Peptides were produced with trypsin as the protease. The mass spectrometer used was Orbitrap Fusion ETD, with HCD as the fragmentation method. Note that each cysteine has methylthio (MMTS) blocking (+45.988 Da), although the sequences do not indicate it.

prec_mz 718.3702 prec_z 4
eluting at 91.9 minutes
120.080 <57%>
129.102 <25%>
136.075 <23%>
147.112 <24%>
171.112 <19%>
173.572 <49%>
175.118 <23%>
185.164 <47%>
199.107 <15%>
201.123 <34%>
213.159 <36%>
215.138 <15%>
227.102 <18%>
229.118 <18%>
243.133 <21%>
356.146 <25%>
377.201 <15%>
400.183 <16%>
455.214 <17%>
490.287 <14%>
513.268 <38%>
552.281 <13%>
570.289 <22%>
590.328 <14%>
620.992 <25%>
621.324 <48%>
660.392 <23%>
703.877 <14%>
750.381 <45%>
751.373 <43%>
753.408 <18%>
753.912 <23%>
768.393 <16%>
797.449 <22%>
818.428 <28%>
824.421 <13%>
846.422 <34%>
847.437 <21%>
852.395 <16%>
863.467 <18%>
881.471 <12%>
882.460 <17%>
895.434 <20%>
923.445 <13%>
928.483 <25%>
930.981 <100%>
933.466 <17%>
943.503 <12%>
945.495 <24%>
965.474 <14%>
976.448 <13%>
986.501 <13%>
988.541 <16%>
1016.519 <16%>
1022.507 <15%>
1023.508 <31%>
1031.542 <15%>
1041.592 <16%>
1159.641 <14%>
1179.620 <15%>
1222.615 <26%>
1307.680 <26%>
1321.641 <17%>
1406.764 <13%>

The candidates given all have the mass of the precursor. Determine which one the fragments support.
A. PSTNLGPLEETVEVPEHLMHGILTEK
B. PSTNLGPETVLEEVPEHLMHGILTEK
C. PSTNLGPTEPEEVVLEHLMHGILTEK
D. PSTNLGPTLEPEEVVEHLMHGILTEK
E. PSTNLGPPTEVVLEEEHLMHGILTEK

Option D.

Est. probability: 99%
Peak identities: y1-H2O+ at 129.102 | y1+ at 147.112 | int. LG at 171.112 | int. PT at 199.107 | int. EV-CO at 201.123 | int. TL at 215.138 | int. EP at 227.102 | int. EV at 229.118 | int. LE at 243.133 | int. EPE at 356.146 | y3+ at 377.201 | b4+ at 400.183 | int. PEEV at 455.214 | y4+ at 490.287 | b5+ at 513.268 | b6-H2O+ at 552.281 | b6+ at 570.289 | y16+++ at 620.992 | y16+++ isotope at 621.324 | y6+ at 660.392 | y12++ at 703.877 | b8-H2O+ at 750.381 | b8-NH3+ at 751.373 | y13++ at 753.408 | y13++ isotope at 753.912 | b8+ at 768.393 | y7+ at 797.449 | y22+++ at 824.421 | b9-H2O+ at 863.467 | b9+ at 881.471 | y15++ at 882.460 | y8+ at 928.483 | y16++ at 930.981 | y17-H2O++ at 986.501 | y9+ at 1041.592 | y21++ at 1179.620 | y11+ at 1307.680 | y12+ at 1406.764